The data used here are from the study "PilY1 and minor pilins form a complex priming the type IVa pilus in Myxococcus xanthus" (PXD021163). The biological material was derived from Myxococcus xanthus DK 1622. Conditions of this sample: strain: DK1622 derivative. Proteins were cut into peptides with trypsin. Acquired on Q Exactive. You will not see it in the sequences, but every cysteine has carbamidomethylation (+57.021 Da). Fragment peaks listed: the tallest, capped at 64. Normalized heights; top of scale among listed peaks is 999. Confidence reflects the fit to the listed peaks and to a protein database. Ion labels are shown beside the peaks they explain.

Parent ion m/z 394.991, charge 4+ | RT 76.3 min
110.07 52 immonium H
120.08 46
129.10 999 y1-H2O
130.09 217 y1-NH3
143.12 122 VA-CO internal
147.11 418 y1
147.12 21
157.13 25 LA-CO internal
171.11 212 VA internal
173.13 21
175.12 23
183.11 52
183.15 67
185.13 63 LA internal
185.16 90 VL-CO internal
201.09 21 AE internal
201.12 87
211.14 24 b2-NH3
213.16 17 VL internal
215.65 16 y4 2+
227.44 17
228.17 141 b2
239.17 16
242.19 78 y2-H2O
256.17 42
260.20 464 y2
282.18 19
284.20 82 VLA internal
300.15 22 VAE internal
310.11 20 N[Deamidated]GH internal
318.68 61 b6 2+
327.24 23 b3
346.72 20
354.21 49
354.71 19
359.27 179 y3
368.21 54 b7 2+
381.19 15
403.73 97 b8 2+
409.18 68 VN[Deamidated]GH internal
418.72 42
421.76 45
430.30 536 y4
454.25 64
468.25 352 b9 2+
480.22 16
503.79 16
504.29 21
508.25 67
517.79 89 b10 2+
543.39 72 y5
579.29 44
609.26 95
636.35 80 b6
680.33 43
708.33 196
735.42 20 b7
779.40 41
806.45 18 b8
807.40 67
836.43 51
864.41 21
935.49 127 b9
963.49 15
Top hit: VKVN[Deamidated]GHVAEVLAVLK
Confidence: fairly confident, 95%
Molecular formula: C72H125N19O20
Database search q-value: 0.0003
Source protein: thioredoxin-dependent peroxiredoxin (MXAN_6624, Q1CXY1)
Location: 139-153
Organism: Myxococcus xanthus
Measured neutral mass: 1575.935 Da
Residues the ladder does not order: V1-K2, N4-H6